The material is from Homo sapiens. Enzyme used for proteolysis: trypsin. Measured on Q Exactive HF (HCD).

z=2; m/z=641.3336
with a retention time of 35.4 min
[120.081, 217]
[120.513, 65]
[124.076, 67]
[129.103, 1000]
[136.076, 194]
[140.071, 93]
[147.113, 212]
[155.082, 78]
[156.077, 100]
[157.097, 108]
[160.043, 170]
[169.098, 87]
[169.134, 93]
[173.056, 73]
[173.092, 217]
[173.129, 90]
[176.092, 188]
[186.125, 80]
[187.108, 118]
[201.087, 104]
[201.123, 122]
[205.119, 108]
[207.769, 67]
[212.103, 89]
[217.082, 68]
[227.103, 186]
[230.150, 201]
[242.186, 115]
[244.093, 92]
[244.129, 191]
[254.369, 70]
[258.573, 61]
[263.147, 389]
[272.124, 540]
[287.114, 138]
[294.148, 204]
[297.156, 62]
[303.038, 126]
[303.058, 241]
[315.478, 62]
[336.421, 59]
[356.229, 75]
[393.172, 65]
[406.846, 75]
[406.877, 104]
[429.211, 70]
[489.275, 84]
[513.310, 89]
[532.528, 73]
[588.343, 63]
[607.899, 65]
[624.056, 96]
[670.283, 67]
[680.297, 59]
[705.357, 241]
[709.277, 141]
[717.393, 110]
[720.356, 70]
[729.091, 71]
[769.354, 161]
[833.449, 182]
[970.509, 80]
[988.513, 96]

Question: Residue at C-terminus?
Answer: Lysine, i.e. K.

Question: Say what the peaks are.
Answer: immonium F (120.081), y1-H2O (129.103), y1 (147.113), b2 (173.056), y2-CH4SO (230.150), a3 (244.129), b3 (272.124), y2 (294.148), y5 (670.283), y6-CH4SO (705.357), y6 (769.354), y7-CH4SO (833.449), b9-H2O (970.509), b9 (988.513)

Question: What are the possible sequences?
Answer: DGVIKVFNDM(+15.99)K
Est. probability: 0.99

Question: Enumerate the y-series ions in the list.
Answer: y1, y2, y5 and y6.

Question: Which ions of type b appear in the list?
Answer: b2, b3 and b9.

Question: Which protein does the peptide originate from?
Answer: Cofilin-1 (CFL1, P23528), residues 9 to 19.

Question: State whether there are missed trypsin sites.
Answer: Number missed: 1, directly after K5.